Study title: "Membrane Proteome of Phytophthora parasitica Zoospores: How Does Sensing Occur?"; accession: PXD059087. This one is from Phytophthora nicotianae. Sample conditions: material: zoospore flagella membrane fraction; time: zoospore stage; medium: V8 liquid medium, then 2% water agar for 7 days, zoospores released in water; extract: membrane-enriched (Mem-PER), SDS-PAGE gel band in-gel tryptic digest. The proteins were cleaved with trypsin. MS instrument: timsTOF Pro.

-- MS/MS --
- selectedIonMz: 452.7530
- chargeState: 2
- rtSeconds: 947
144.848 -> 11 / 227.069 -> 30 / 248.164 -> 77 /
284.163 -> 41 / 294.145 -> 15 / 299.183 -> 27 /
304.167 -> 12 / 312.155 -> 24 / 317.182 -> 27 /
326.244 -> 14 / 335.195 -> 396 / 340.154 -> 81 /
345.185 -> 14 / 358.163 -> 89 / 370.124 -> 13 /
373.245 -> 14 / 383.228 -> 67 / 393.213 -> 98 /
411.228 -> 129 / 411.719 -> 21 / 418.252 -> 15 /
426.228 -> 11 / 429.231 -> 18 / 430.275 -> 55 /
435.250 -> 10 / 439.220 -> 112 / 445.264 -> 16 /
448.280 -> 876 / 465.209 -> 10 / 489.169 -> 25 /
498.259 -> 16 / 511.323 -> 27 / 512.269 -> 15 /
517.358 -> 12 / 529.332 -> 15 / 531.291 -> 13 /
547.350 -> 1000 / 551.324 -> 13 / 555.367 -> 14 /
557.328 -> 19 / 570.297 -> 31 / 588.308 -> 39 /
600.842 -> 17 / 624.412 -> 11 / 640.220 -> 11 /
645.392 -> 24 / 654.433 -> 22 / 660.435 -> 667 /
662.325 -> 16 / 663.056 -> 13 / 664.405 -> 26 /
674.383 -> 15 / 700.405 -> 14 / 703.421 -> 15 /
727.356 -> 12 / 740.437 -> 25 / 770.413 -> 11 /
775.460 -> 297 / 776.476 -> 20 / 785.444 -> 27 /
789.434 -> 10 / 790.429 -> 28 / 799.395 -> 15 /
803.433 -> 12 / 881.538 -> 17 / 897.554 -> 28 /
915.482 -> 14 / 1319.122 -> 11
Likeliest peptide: EDLVISTK (85%); alternatively EDLVLSTK (15%)
I/L variants: identical fragment masses.
PTMs: none
Formula: C39H69N9O15
Monoisotopic mass: 903.4913 Da
Precursor mass error: +0.1 ppm
Intensity explained: 74%
Cleavages seen: 6 of 7
Precursor neutral mass: 903.491 Da
Peak assignments under the best match: 227.069 -> b2-H2O; 248.164 -> y2; 317.182 -> y3-H2O; 326.244 -> internal LVI; 335.195 -> y3; 340.154 -> b3-H2O; 358.163 -> b3; 439.220 -> b4-H2O; 448.280 -> y4; 547.350 -> y5; 660.435 -> y6; 775.460 -> y7